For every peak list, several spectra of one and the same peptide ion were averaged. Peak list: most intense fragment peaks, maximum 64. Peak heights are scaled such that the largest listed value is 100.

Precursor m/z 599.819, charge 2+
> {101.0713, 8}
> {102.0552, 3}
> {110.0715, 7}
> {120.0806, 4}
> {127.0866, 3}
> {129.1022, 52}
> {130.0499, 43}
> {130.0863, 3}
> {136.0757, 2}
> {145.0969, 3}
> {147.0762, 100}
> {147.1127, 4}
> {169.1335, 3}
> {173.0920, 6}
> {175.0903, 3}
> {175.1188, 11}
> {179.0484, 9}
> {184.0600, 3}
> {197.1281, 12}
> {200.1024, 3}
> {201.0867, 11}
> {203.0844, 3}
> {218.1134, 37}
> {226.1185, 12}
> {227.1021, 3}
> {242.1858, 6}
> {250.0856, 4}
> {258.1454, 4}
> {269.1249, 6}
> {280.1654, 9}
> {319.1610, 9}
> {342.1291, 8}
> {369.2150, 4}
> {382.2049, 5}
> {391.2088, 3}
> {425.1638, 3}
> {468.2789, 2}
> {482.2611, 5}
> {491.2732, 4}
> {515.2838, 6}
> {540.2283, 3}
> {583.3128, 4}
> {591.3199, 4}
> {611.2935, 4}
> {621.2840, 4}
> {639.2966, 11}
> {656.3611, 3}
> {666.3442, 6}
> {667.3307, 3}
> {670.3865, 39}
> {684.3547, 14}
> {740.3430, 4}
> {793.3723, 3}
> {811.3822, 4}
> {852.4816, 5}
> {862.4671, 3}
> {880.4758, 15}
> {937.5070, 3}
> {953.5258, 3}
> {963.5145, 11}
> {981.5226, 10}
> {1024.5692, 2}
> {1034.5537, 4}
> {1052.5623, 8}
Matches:
1. KLPEDTPVTAQ, high, 99%
Mods: none
Source protein: Glucans biosynthesis protein G (mdoG, P33136)
Location: 438-448
Organism: Escherichia coli
Order not fixed by the main ion series: K1-L2, P3-E4
Marked peaks: 147.0762 [y(1)], 130.0499 [y(1)-NH3], 218.1134 [y(2)], 880.4758 [b(8)], 684.3547 [b(6)], 197.1281 [PV internal], 963.5145 [b(9)-H2O], 201.0867 [y(2)-NH3], 639.2966 [PEDTPV internal], 981.5226 [b(9)], 319.1610 [y(3)], 101.0713 [imm Q], 1052.5623 [b(10)], 342.1291 [PED internal], 515.2838 [y(5)], 173.0920 [TA internal], 666.3442 [b(6)-H2O], 242.1858 [b(2)], 482.2611 [b(9)-H2O²⁺], 382.2049 [b(7)-H2O²⁺], 852.4816 [a(8)], 583.3128 [b(5)], 1034.5537 [b(10)-H2O], 369.2150 [PVTA internal], 227.1021 [PE internal], 391.2088 [b(7)²⁺], 200.1024 [y(2)-H2O], 667.3307 [b(6)-NH3], 145.0969 [TA-CO internal], 169.1335 [PV-CO internal], 862.4671 [b(8)-H2O], 953.5258 [a(9)], 540.2283 [PEDTP internal], 102.0552 [imm E], 656.3611 [a(6)], 468.2789 [b(4)], 1024.5692 [a(10)]

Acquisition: Organism(s): Escherichia coli. Precursor fragmentation: HCD.